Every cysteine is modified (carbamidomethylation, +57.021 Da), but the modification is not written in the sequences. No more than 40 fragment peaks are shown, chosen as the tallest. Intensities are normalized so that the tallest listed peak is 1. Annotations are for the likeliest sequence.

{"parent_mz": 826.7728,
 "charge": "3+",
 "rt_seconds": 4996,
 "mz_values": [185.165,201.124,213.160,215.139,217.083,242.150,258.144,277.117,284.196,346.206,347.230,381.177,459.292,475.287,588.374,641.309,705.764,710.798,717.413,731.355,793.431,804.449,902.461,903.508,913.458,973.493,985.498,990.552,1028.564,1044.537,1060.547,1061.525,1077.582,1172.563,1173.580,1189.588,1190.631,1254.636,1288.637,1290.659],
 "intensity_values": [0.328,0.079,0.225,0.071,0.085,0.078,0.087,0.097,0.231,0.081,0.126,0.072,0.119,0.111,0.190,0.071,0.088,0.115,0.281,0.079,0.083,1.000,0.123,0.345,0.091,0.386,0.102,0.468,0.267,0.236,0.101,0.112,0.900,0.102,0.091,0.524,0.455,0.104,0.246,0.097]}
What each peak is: 347.23 is y3, 475.29 is y4, 588.37 is y5, 717.41 is y6, 804.45 is y7, 903.51 is y8, 990.55 is y9, 1077.58 is y10, 213.16 is b2, 902.46 is b8, 1060.55 is b10, 1189.59 is b11, 1288.64 is b12, 985.50 is b9-H2O, 1172.56 is b11-NH3, 185.17 is a2, 201.12 is int(IS), 217.08 is int(SE), 242.15 is int(LQ)
Proposed peptide: LVEGLDQFTGEVISSVSELQSLK (very high, 99%)
Modified residues: none
Monoisotopic mass: 2477.2901 Da
Share of listed intensity explained: 64%
Neutral mass: 2477.297 Da
Residues the ladder does not order: L1-V2, E3-F8, T9-G10, S21-K23

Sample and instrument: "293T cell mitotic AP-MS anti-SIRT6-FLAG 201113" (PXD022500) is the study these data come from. The analysed material came from Homo sapiens. Sample conditions: strain: HEK293T; material: cells; treatment: paclitaxel (mitotic arrest); time: mitosis; medium: DMEM with 10% fetal bovine serum; extract: anti-FLAG immunoprecipitation, in-gel digest. The enzyme used for digestion was trypsin. The instrument in this experiment was Q Exactive HF; ions were fragmented by HCD.